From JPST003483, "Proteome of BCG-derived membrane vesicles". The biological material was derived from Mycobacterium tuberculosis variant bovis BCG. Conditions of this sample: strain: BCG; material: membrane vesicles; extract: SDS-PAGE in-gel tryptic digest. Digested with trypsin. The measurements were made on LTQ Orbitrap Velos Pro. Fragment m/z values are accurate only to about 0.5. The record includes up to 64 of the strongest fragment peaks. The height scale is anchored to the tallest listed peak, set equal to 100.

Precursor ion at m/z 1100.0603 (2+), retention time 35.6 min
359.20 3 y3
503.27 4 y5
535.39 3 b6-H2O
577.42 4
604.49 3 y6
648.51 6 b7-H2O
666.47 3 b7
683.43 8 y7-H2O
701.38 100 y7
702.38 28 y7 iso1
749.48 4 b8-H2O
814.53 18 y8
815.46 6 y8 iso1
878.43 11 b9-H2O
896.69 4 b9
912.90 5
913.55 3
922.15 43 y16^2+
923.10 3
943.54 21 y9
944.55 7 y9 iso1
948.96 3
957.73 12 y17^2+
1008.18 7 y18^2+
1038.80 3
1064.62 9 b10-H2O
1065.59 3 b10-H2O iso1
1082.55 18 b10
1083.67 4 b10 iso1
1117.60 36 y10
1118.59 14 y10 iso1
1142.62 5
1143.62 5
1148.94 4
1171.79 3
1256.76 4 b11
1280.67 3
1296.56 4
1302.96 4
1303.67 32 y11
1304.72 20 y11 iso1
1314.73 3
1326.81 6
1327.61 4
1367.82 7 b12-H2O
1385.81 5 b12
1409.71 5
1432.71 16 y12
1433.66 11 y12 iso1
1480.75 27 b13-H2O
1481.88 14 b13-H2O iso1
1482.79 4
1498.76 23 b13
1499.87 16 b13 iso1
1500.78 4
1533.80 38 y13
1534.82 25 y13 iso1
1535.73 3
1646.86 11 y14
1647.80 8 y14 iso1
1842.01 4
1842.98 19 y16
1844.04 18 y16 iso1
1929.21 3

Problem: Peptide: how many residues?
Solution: The peptide has 20 residues.

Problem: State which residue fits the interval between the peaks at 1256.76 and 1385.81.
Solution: The residue matching the gap of 129.05 is glutamate (E), residue mass 129.04.

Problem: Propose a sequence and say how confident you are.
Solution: LATAPVITEWC[Propionamide]ELPTGSSPR (prob. 90%)

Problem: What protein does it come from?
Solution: Putative secreted protein (DSJ38_18125, A0A045K965), residues 348 to 367 (other genes whose proteins hold it: 2).

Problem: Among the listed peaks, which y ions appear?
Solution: y3, y5, y6, y7, y8, y9, y10, y11, y12, y13, y14, y16, y17 and y18.

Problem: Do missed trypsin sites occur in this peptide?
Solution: No site was missed.